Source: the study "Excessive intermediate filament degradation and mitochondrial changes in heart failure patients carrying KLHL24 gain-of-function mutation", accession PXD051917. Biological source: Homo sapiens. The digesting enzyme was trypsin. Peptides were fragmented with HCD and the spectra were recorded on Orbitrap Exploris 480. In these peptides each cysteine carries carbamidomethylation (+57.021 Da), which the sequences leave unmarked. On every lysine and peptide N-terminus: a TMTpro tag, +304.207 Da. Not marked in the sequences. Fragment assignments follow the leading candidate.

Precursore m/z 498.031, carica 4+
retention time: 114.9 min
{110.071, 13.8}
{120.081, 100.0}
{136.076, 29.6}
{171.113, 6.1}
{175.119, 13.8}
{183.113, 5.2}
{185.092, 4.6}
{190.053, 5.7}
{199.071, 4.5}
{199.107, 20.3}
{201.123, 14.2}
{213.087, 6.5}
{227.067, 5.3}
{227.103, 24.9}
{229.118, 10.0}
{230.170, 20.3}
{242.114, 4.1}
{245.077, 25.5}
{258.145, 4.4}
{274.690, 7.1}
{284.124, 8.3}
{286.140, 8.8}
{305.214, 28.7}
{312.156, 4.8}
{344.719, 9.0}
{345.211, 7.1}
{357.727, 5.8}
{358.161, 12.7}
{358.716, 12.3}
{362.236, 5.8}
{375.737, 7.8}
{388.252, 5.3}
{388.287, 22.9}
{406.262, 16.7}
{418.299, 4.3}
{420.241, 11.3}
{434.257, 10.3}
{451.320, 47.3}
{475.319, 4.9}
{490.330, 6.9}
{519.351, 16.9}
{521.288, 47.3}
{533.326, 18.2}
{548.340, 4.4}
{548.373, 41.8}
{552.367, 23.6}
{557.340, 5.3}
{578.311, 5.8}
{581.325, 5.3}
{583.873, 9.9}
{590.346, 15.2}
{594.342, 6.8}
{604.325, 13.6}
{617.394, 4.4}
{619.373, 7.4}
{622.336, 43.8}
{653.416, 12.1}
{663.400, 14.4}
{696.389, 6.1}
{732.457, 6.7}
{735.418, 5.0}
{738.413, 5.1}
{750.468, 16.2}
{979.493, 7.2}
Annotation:
* 451.320 = y1 +K
* 552.367 = y2 +T
* 653.416 = y3 +T
* 750.468 = y4 +P
* 375.737 = y4^2
* 406.262 = b1 +T
* 521.288 = b2 +D
* 622.336 = b3 +T
* 735.418 = b4 +L
* 979.493 = b6 +ED
* 732.457 = y4-H2O
* 604.325 = b3-H2O
* 594.342 = a3
* 358.161 = int LED
* 120.081 = immonium F
* 305.214 = cleaved tag
Match: TDTLEDLFPTTK
How sure: very strong, 99%
Modified residues: only the fixed ones
Formula: C77[13C]14H147N15[15N]4O29
Matched intensity: 43%
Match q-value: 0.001
Protein match: X-ray repair cross-complementing protein 5 (XRCC5, P13010)
Position in protein: 470-481
Protein's organism: Homo sapiens
Neutral mass: 1988.095 Da
Order taken from the database: E5-D6, L7-F8